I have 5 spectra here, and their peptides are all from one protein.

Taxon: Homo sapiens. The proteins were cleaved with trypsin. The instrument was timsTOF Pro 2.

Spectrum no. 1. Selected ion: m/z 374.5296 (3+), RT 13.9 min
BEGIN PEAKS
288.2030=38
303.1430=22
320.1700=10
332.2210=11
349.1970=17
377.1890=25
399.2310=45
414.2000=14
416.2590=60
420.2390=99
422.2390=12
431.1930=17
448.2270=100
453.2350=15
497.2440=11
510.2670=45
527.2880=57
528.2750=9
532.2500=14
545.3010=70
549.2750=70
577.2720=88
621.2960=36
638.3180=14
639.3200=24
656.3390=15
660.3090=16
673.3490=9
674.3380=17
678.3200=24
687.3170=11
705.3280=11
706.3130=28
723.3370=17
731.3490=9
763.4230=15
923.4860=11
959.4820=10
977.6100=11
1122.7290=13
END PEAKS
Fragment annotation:
m/z 288.2030: y2
m/z 416.2590: y3
m/z 545.3010: y4
m/z 674.3380: y5
m/z 320.1700: b2
m/z 377.1890: b3
m/z 448.2270: b4
m/z 577.2720: b5
m/z 706.3130: b6
m/z 399.2310: y3-NH3
m/z 527.2880: y4-H2O
m/z 528.2750: y4-NH3
m/z 656.3390: y5-H2O
m/z 303.1430: b2-NH3
m/z 349.1970: a3
m/z 549.2750: a5
m/z 678.3200: a6
Top hit: YRGAEEQLR
Certainty: 99%

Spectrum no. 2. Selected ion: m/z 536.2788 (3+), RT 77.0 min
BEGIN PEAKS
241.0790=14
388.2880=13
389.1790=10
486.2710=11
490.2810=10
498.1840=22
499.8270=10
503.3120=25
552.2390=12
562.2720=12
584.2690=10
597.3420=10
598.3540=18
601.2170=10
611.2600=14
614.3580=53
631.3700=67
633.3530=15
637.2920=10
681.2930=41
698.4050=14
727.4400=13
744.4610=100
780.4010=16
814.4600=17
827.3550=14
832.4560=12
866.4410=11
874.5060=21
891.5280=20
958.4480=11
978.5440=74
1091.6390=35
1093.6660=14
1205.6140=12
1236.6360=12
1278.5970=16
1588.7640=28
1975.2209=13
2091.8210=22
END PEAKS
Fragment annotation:
m/z 388.2880: y3
m/z 503.3120: y4
m/z 631.3700: y5
m/z 744.4610: y6
m/z 891.5280: y7
m/z 978.5440: y8
m/z 1091.6390: y9
m/z 614.3580: y5-NH3
m/z 727.4400: y6-NH3
m/z 874.5060: y7-NH3
m/z 241.0790: b2-NH3
m/z 498.1840: b4-H2O
m/z 611.2600: b5-H2O
m/z 958.4480: b8-H2O
Top hit: QEEELSFLQDKLK
Certainty: 99%

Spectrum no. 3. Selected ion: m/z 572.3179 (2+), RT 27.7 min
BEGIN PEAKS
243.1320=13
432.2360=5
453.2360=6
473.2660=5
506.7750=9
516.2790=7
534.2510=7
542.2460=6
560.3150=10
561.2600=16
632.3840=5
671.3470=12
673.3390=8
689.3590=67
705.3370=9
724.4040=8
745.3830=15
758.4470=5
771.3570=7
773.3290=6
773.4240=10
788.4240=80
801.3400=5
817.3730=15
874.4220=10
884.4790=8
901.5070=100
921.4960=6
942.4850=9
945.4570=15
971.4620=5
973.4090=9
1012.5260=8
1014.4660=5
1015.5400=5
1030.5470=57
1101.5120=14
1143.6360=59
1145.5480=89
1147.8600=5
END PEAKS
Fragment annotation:
m/z 560.3150: y4
m/z 689.3590: y5
m/z 788.4240: y6
m/z 901.5070: y7
m/z 1030.5470: y8
m/z 243.1320: b2
m/z 671.3470: y5-H2O
m/z 884.4790: y7-NH3
m/z 1012.5260: y8-H2O
m/z 506.7750: y8-H2O 2+
m/z 1143.6360: parent
Top hit: LELVEQERK
Certainty: 99%

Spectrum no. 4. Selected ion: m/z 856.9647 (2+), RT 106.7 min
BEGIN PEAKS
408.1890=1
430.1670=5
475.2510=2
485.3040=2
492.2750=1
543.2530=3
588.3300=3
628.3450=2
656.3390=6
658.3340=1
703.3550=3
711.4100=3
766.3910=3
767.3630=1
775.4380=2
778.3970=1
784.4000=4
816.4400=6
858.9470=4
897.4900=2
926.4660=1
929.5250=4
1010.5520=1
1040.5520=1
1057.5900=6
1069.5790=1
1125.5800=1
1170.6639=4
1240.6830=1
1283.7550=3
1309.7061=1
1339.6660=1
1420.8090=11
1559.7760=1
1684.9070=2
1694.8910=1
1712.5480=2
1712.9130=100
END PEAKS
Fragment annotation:
m/z 475.2510: y4
m/z 588.3300: y5
m/z 703.3550: y6
m/z 816.4400: y7
m/z 929.5250: y8
m/z 1057.5900: y9
m/z 1170.6639: y10
m/z 1283.7550: y11
m/z 1420.8090: y12
m/z 775.4380: y13 2+
m/z 430.1670: b3
m/z 543.2530: b4
m/z 656.3390: b5
m/z 784.4000: b6
m/z 897.4900: b7
m/z 1010.5520: b8
m/z 1125.5800: b9
m/z 1309.7061: b11
m/z 1040.5520: y9-NH3
m/z 766.3910: b6-H2O
m/z 767.3630: b6-NH3
m/z 628.3450: a5
m/z 1712.9130: parent
Top hit: YEHLLQLLDLAQEK
Certainty: 99%

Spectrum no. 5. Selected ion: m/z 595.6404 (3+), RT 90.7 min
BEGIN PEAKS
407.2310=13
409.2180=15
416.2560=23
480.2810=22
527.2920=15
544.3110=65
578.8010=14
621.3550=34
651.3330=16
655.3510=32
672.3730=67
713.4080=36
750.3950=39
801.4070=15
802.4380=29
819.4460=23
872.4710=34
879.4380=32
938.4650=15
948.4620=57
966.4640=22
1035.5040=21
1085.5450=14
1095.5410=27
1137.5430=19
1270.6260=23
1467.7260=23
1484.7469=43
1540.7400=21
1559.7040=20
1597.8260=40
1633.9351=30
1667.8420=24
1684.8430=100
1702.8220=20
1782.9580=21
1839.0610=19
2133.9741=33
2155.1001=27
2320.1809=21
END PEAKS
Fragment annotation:
m/z 416.2560: y3
m/z 544.3110: y4
m/z 672.3730: y5
m/z 819.4460: y6
m/z 1035.5040: y8
m/z 621.3550: b6
m/z 750.3950: b7
m/z 879.4380: b8
m/z 966.4640: b9
m/z 527.2920: y4-NH3
m/z 655.3510: y5-NH3
m/z 1667.8420: y14-H2O
m/z 948.4620: b9-H2O
m/z 1095.5410: b10-H2O
Top hit: VPDPVLEESFQQLQR
Certainty: 99%

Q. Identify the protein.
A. Periplakin (PPL, O60437).